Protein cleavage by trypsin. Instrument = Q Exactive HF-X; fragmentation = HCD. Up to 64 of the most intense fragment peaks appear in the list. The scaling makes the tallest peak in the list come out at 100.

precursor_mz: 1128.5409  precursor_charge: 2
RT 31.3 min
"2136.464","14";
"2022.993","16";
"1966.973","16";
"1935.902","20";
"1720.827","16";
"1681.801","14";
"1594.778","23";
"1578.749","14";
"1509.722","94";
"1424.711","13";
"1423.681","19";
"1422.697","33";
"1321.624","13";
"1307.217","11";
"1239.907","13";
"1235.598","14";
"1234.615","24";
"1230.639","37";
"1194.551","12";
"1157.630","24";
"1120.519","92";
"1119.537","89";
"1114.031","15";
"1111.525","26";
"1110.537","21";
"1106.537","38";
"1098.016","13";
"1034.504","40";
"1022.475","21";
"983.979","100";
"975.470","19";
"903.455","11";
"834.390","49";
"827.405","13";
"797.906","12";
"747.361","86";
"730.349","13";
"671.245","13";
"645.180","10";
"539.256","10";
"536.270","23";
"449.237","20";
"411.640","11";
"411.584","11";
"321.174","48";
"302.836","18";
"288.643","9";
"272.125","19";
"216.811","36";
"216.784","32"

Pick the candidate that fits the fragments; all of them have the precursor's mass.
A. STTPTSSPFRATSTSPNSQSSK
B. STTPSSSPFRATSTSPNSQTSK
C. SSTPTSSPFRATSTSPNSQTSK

Candidate A. b and y ions with a match: 19 for A, 4 for B and 1 for C.

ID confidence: 99%
Labelled peaks:
mz,ion
321.174,y3 +SSK
449.237,y4 +Q
536.270,y5 +S
747.361,y7 +PN
834.390,y8 +S
1022.475,y10 +ST
1194.551,y12 +AT
1594.778,y15 +PFR
797.906,y15++
1681.801,y16 +S
1966.973,y19 +PTS
983.979,y19++
1034.504,y20++ +T
1234.615,b12
1321.624,b13 +S
1422.697,b14 +T
1509.722,b15 +S
1720.827,b17 +PN
1935.902,b19 +SQ
730.349,y7-NH3
975.470,y19-NH3++
272.125,b3-H2O
1119.537,precursor-H2O++